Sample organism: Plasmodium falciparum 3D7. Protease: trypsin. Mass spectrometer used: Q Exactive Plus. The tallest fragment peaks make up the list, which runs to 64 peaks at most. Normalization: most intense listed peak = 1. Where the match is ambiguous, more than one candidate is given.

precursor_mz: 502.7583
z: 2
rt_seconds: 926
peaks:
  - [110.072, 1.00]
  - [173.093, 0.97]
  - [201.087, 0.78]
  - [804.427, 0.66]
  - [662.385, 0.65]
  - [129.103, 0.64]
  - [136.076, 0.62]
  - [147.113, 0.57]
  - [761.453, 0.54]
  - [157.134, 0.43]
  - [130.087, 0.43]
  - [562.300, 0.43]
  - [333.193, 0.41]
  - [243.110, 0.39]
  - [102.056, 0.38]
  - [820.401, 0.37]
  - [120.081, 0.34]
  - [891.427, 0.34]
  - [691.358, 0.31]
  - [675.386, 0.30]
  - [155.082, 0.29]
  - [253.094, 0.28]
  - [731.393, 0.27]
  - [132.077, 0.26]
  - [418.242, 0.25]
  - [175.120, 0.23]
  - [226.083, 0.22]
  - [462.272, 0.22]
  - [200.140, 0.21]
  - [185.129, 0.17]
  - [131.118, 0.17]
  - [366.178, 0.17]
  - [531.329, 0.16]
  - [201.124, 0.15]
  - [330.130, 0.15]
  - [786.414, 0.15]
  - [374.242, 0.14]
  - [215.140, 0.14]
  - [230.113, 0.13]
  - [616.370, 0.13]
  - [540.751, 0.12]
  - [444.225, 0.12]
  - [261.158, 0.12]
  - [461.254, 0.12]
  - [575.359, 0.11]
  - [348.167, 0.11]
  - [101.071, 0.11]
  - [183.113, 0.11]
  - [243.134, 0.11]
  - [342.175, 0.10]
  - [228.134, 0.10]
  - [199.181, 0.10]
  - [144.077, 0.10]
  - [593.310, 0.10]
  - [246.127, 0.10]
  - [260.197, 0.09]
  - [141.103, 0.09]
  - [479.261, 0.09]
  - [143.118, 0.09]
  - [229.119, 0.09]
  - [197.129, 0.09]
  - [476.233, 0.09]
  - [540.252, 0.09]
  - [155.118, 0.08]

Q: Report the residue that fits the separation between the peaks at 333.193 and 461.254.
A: The observed gap, 128.061, agrees with the residue mass of glutamine (Q), 128.059.

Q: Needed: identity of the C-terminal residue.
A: Lysine (K).

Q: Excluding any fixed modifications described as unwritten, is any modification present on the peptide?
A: No modifications to list.

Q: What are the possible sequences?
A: AEELTQWK (99%)

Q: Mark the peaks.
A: y1 at 147.113, y2 at 333.193, y3 at 461.254, y4 at 562.300, y5 at 675.386, y6 at 804.427, b2 at 201.087, b3 at 330.130, y1-18 at 129.103, y1-17 at 130.087, y3-17 at 444.225, y6-18 at 786.414, a2 at 173.093, Q immonium at 101.071, E immonium at 102.056